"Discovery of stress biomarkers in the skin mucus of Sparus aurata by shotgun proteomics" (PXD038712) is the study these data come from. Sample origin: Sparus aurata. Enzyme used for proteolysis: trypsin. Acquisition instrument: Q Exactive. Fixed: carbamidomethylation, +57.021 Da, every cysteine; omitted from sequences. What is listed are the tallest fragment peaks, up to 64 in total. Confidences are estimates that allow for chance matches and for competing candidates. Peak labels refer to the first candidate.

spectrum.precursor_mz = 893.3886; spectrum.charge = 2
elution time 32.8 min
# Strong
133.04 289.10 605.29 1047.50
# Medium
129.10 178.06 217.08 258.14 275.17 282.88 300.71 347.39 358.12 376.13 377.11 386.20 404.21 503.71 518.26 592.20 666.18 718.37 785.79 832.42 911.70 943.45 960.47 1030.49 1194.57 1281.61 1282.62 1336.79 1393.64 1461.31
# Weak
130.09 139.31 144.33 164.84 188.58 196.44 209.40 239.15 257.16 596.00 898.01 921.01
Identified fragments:
ion	m/z
y2	275.17
y3	404.21
y4	518.26
y5	605.29
y6	718.37
y7	832.42
y8	960.47
y9	1047.50
y10	1194.57
y11	1281.61
b2	217.08
b3	377.11
b5	592.20
y1-H2O	129.10
y1-NH3	130.09
y2-H2O	257.16
y2-NH3	258.14
y3-H2O	386.20
y8-NH3	943.45
y9-NH3	1030.49
internal CQ	289.10
internal CQS-H2O	358.12
internal CQS	376.13
immonium C(cam)	133.04
y11 13C	1282.62
Top candidate: SECQSFSQNISNEQK
How sure: confident
Formula: C71H112N22O30S
Monoisotopic mass: 1784.7635 Da
Explained intensity: 76%
Bonds covered: 12 of 14
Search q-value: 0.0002
Protein match: Periplakin (PPL, A0A671V0I1)
Protein positions: 1367-1381
Precursor neutral mass: 1784.763 Da